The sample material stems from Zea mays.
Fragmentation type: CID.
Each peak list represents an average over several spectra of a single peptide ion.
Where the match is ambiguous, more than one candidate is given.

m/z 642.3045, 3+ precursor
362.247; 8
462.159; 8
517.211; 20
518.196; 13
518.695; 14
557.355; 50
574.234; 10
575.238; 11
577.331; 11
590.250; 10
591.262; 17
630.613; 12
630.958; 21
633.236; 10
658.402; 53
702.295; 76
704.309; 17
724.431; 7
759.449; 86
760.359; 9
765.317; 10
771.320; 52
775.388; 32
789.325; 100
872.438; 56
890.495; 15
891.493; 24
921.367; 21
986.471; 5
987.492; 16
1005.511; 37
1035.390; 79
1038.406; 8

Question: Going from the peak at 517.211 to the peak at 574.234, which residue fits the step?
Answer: The two peaks differ by 57.023; this matches glycine (G), residue mass 57.021.

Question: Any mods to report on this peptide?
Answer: Yes, modified as follows: deamidation on N5.

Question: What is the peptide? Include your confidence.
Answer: KGESN(+0.98)GQSMDMTTPVITK (secure, 98%)

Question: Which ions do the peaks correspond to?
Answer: 462.16 is int. QSMD, 517.21 is b5, 518.20 is b10²⁺, 518.70 is b10²⁺ M+1, 557.36 is y5, 574.23 is b6, 658.40 is y6, 702.30 is b7, 759.45 is y7, 771.32 is b8-H2O, 789.33 is b8, 890.50 is y8, 987.49 is y9-H2O, 1005.51 is y9, 1035.39 is b10

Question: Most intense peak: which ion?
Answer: The peak at m/z 789.325 is b8: the first 8 residues (KGESNGQS), charge 1+.

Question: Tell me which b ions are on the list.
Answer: b5, b6, b7, b8 and b10.

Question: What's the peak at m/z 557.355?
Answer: m/z 557.355 = y5; the last 5 residues (PVITK), charge 1+.

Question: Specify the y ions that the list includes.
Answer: y5, y6, y7, y8 and y9.